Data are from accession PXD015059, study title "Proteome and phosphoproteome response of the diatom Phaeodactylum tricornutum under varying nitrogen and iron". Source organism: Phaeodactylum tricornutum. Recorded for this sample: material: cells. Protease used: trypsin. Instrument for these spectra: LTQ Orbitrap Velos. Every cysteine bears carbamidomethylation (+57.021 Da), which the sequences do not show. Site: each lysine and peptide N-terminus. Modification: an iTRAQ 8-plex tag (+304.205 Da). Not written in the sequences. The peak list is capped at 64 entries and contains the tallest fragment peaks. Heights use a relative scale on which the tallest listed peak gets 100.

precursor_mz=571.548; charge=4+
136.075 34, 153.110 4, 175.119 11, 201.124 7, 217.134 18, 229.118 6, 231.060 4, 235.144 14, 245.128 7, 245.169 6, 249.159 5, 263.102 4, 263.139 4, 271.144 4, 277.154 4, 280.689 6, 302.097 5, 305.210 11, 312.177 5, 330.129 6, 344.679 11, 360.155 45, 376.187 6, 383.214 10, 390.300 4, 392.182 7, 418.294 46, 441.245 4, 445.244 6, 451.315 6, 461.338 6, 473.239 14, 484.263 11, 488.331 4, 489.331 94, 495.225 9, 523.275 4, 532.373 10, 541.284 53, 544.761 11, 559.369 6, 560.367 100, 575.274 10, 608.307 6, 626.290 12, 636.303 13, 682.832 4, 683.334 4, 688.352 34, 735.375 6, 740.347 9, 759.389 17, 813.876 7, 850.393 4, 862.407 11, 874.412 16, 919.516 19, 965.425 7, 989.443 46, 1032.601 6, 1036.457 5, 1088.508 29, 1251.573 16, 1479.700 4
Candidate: LAAPFDLYVN[Deamidated]DAFGTAHR (99%)
Matched intensity: 93%
Cleavages seen: 17 of 17
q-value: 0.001
From protein: Phosphoglycerate kinase (PGK1, Q9M7P7)
Species: Phaeodactylum tricornutum
Stretches of unproven order: none
Peak assignments: Y immonium (136.08) | y1+ (175.12) | internal DL-CO (201.12) | internal PF-CO (217.13) | internal DL (229.12) | internal N[Deamidated]D (231.06) | internal YV-CO (235.14) | internal PF (245.13) | internal LY-CO (249.16) | internal FD (263.10) | internal YV (263.14) | y5++ (271.14) | internal LY (277.15) | internal N[Deamidated]DA (302.10) | whole tag (305.21) | y2+ (312.18) | internal VN[Deamidated]D (330.13) | y6++ (344.68) | internal PFD (360.16) | internal FDL (376.19) | y3+ (383.21) | a1+ (390.30) | internal DLY (392.18) | b1+ (418.29) | a2+ (461.34) | internal PFDL (473.24) | y4+ (484.26) | b2+ (489.33) | y9++ (495.23) | y5-H2O+ (523.28) | a3+ (532.37) | y5+ (541.28) | y10++ (544.76) | b3+ (560.37) | y15+++ (575.27) | y11++ (626.29) | internal PFDLY (636.30) | y12++ (682.83) | y12++ M+1 (683.33) | y6+ (688.35) | internal PFDLYV (735.38) | y13++ (740.35) | y7+ (759.39) | y14++ (813.88) | y15++ (862.41) | y8+ (874.41) | b6+ (919.52) | y9+ (989.44) | b7+ (1032.60) | y10+ (1088.51) | y11+ (1251.57)